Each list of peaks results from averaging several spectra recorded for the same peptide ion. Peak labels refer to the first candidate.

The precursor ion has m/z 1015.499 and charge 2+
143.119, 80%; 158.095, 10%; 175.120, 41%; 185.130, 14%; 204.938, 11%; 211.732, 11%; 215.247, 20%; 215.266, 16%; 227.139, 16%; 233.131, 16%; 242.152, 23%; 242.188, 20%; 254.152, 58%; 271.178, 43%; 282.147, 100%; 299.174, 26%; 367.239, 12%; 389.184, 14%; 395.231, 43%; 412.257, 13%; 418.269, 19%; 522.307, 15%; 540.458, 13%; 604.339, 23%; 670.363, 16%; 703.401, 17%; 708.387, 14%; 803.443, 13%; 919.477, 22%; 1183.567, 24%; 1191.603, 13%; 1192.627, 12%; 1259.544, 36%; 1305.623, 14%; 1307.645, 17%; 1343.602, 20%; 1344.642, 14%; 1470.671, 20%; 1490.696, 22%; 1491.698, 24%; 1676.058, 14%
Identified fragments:
m/z 418.269: y4
m/z 604.339: y6
m/z 703.401: y7
m/z 919.477: y9
m/z 1183.567: y11
m/z 1343.602: y12
m/z 1490.696: y13
m/z 299.174: b2
m/z 412.257: b3
m/z 242.188: y2-H2O
m/z 282.147: b2-NH3
m/z 395.231: b3-NH3
m/z 522.307: b4-H2O
m/z 670.363: b5-NH3
m/z 158.095: a1
m/z 271.178: a2
m/z 185.130: internal-AL
m/z 242.152: internal-LQ
m/z 1491.698: y13 iso1
Hits: {"[Carbamidomethyl]-QLLQFC[Carbamidomethyl]YTSEVADSALK": "99%"}
Elemental formula: C89H140N22O30S
Calculated mass: 2028.9826 Da
Bonds covered: 9 of 16
Protein match: Bifunctional aspartokinase/homoserine dehydrogenase 2 (metL, P00562)
Protein positions: 358-374

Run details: The sample derives from Escherichia coli. Fragmented using HCD.